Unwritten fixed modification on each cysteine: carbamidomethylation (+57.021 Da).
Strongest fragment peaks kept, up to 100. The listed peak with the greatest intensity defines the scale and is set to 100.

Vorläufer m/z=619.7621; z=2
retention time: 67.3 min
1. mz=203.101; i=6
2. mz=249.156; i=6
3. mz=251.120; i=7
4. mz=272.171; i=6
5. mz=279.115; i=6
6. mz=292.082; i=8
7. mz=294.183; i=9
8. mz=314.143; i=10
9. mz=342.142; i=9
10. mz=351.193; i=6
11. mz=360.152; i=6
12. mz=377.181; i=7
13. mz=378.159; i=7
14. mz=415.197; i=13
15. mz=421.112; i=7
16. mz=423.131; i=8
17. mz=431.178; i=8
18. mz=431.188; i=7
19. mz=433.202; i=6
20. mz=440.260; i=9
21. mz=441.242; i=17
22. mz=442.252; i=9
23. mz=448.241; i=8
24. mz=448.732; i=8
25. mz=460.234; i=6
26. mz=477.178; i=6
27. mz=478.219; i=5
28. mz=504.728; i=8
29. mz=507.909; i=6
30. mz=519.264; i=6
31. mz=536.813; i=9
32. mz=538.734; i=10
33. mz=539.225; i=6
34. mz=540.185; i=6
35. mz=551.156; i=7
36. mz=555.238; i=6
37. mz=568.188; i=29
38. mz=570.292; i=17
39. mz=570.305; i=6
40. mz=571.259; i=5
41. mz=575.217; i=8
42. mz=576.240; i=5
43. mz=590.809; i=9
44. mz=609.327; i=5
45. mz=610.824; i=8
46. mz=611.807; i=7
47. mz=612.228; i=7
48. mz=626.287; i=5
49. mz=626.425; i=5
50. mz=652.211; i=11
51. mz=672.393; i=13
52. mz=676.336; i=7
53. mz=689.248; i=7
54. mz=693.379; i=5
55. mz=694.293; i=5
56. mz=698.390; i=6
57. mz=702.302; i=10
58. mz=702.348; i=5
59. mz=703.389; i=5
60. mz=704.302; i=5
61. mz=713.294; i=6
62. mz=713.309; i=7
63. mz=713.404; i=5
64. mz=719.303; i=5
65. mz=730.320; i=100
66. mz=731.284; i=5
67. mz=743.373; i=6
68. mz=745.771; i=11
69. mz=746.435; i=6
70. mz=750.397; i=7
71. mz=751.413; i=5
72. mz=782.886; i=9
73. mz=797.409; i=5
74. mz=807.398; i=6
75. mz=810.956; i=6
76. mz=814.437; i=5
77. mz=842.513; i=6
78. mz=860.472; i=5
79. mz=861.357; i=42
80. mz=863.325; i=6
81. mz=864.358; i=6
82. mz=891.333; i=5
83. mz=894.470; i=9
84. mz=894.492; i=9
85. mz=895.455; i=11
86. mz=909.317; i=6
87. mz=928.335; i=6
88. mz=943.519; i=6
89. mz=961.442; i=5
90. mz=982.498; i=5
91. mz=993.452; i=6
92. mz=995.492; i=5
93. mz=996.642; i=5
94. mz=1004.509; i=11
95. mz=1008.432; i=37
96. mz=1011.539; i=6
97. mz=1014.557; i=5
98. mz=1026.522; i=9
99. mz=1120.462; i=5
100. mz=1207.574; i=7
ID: ETFMCEFFK [almost certain, 99%]
Precursor error: -4.1 ppm
Matched intensity: 34%
Cleavages seen: 7 of 8
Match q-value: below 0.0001
Residues whose order the peaks leave open: F8-K9
Fragment matches: 294.183 (y2), 441.242 (y3), 570.292 (y4), 730.320 (y5), 861.357 (y6), 431.188 (y6++), 1008.432 (y7), 504.728 (y7++), 555.238 (y8++), 378.159 (b3), 713.294 (y5-NH3), 360.152 (b3-H2O), 203.101 (a2), 568.188 (internal-FMCE)

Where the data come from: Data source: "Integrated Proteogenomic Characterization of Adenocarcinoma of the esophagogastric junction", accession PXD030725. Material from Homo sapiens was analysed. Conditions of this sample: material: esophagogastric junction tissue. Digest: trypsin. Instrument = autoflex.